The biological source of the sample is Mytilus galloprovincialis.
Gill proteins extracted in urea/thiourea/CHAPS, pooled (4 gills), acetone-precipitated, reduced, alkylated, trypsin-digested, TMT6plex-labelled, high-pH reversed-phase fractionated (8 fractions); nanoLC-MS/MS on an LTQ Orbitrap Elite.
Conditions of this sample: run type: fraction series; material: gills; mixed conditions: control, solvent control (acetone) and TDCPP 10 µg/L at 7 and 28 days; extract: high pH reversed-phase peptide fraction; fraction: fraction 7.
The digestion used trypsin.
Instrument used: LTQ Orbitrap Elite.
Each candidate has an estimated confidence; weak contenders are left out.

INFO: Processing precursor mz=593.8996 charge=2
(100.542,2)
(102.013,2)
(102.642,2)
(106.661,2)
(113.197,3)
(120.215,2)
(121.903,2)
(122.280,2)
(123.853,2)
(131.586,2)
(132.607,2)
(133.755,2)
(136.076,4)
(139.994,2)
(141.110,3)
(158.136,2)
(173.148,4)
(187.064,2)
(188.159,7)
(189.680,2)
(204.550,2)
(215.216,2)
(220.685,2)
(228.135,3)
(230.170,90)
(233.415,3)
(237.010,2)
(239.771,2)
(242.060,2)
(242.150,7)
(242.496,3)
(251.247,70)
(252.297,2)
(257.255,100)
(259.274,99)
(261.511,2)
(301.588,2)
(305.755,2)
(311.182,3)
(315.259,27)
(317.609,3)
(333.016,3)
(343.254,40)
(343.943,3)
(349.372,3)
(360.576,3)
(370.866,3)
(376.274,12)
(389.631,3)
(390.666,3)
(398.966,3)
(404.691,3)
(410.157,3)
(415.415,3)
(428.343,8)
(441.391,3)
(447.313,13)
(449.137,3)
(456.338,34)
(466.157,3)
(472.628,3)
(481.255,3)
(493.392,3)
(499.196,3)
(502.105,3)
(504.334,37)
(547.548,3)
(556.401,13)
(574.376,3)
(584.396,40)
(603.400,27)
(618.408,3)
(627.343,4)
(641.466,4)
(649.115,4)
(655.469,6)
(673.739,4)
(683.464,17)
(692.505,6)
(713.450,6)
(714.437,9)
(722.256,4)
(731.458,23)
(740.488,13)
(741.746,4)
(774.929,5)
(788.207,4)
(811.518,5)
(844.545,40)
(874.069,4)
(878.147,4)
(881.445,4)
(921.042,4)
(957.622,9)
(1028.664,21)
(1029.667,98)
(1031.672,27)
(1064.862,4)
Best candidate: [+229.1629]-LLQVGAK[+229.1629]
Est. probability: 0.99
Theoretical neutral mass: 1185.7851 Da; Share of listed intensity explained: 42%; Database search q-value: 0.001; Protein's organism: Mytilus galloprovincialis; Measured neutral mass: 1185.785 Da; Order taken from the database: none
Annotation: 228.135 int. VGA, 230.170 intact tag, 315.259 a1, 343.254 b1, 376.274 y1, 428.343 a2, 447.313 y2, 456.338 b2, 504.334 y3, 556.401 a3, 584.396 b3, 603.400 y4, 655.469 a4, 683.464 b4, 714.437 y5-NH3, 731.458 y5, 740.488 b5, 811.518 b6, 844.545 y6